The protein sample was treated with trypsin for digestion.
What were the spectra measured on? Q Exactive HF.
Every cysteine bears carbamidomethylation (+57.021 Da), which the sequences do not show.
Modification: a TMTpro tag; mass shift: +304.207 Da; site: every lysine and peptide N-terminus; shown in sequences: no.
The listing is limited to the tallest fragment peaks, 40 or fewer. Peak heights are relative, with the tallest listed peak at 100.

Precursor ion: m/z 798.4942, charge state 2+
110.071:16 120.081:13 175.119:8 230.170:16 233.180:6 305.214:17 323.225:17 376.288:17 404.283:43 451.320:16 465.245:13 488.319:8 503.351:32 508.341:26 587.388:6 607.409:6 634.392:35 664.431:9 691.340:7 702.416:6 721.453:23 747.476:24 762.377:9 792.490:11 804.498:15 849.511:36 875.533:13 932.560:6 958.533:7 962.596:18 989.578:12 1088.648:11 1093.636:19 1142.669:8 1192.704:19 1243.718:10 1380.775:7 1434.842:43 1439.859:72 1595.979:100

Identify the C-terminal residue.
Lysine, symbol K.

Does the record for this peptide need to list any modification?
No reportable modification.

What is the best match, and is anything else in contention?
VVMLGAGGVGK (confidence 99%)

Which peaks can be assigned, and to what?
305.214 → whole tag
376.288 → a1
404.283 → b1
451.320 → y1
503.351 → b2
508.341 → y2
607.409 → y3
634.392 → b3
664.431 → y4
721.453 → y5
747.476 → b4
792.490 → y6
804.498 → b5
849.511 → y7
875.533 → b6
932.560 → b7
962.596 → y8
989.578 → b8
1088.648 → b9
1093.636 → y9
1192.704 → y10
1595.979 → precursor

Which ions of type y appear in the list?
y1, y2, y3, y4, y5, y6, y7, y8, y9 and y10.

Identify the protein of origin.
GTP-binding protein Rit2 (Rit2, Q5BJQ5), residues 23 to 33.

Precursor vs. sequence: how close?
By calculation the m/z is 798.4936, which means an error of +0.8 ppm.